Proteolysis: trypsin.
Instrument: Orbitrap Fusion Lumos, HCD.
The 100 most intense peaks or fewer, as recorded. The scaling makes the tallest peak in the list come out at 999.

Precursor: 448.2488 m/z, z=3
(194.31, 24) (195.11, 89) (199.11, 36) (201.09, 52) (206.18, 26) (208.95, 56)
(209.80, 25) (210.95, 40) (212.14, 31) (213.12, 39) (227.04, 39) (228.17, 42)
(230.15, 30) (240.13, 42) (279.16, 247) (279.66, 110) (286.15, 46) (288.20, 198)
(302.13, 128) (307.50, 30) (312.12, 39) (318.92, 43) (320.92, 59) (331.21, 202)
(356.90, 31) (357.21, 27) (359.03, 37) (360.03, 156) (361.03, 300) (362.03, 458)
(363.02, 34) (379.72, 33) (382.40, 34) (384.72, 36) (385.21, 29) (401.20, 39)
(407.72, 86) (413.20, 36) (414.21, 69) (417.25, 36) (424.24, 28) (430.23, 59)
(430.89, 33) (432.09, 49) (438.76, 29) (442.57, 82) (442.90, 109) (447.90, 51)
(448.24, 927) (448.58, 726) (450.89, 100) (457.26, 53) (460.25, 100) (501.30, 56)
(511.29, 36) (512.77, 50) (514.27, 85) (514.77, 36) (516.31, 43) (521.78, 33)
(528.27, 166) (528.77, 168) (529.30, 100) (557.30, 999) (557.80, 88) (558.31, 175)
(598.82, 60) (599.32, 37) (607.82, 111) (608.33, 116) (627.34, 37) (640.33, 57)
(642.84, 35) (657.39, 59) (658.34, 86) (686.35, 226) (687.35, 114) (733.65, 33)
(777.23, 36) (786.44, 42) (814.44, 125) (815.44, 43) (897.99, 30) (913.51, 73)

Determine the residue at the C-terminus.
Arginine [R].

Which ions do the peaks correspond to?
201.09 AE internal, 212.14 b2-H2O, 213.12 b2-NH3, 228.17 VK internal, 230.15 b2, 279.16 y5^2, 279.66 y5^2+i, 302.13 TAE internal, 331.21 y3, 357.21 EVK internal, 384.72 b7-H2O^2, 385.21 b7-NH3^2, 401.20 TAEV internal, 407.72 y7^2, 413.20 b4-NH3, 430.23 b4, 442.57 precursor-NH3^3, 442.90 precursor-NH3^3+i, 457.26 y8^2, 460.25 y4, 501.30 a5, 511.29 b5-H2O, 512.77 y9-H2O^2, 521.78 y9^2, 529.30 b5, 557.30 y5, 558.31 y5+i, 598.82 y11-H2O^2, 599.32 y11-H2O^2+i, 607.82 y11^2, 608.33 y11^2+i, 657.39 b6, 686.35 y6, 687.35 y6+i, 786.44 b7, 814.44 y7, 815.44 y7+i, 913.51 y8

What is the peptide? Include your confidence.
#1 KTAEVKEPEGVR (confident)

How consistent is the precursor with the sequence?
Referenced to the computed m/z of 448.2490, the error is -0.5 ppm.

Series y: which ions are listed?
y3, y4, y5, y6, y7, y8, y9 and y11.